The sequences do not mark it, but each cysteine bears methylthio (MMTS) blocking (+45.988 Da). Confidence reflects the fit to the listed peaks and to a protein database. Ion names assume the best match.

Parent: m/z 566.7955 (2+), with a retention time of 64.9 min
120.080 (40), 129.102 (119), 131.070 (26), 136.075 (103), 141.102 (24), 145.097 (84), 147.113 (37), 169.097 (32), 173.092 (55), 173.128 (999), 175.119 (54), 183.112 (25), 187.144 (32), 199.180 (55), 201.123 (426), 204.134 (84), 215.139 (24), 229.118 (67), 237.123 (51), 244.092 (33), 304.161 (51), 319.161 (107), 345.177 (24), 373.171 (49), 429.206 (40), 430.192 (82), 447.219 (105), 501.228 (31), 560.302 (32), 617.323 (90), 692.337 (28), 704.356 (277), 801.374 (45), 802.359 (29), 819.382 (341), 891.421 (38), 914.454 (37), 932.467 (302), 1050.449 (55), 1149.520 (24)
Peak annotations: 147.113 = y(1) +K, 204.134 = y(2) +G, 319.161 = y(3) +D, 447.219 = y(4) +Q, 560.302 = y(5) +L, 617.323 = y(6) +G, 704.356 = y(7) +S, 819.382 = y(8) +D, 932.467 = y(9) +L, 201.123 = b(2) +SL, 129.102 = y(1)-H2O, 429.206 = y(4)-H2O, 430.192 = y(4)-NH3, 801.374 = y(8)-H2O, 802.359 = y(8)-NH3, 914.454 = y(9)-H2O, 183.112 = b(2)-H2O, 173.128 = a(2), 229.118 = internal LD, 244.092 = internal QD, 373.171 = internal LDSG
Rank 1: SLLDSGLQDGK
Est. probability: 99%
Mods: none
Elemental formula: C47H81N13O19
Error: -0.6 ppm
Bond coverage: 9 of 10
Precursor neutral mass: 1131.576 Da

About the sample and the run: This one is from Marchantia polymorpha. enzyme=trypsin. MS instrument: Orbitrap Exploris 480 | fragmentation: HCD.